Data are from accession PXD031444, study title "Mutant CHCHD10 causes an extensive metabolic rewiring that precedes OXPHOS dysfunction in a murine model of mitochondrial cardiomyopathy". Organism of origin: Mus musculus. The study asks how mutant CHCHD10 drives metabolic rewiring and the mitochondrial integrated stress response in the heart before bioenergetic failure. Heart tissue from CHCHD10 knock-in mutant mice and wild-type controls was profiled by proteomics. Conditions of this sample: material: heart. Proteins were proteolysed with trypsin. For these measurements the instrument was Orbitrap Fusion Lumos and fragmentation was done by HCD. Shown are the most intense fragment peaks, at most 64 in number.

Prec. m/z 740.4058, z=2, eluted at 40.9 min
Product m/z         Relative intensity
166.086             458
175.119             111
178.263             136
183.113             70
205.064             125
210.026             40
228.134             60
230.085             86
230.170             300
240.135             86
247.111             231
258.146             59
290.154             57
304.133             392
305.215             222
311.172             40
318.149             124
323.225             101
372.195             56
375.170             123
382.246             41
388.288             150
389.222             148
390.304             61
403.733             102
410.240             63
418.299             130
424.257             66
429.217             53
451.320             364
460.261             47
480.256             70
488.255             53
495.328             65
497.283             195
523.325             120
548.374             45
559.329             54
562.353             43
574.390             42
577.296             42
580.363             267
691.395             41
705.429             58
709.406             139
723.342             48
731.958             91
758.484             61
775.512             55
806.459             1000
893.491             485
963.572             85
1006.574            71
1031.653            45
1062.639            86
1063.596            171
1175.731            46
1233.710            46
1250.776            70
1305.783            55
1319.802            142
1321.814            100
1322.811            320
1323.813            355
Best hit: VM[Oxidation]GLGLSPEEK[TMTpro] (confidence 99%)
Mods: oxidation on M2 and a TMTpro tag on K11 | Formula: C58[13C]7H111N13[15N]2O21S | Calculated monoisotopic mass: 1478.7975 Da | Precursor error: -0.3 ppm | Bond coverage: 9 of 10 | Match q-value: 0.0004 | Organism: Mus musculus | Precursor neutral mass: 1478.797 Da | Residues whose order the peaks leave open: V1-M2
Annotation:
b2-CH4SO	183.113
int. GLG	228.134
b3-CH4SO	240.135
b2	247.111
int. GLS	258.146
b3	304.133
tag ion	305.215
int. M[Oxidation]GL	318.149
int. M[Oxidation]GLG	375.170
b5-CH4SO	410.240
y1	451.320
b6-CH4SO	523.325
y2-H2O	562.353
y2	580.363
y3-H2O	691.395
y3	709.406
y4	806.459
y5	893.491
y6	1006.574
y7	1063.596
y9	1233.710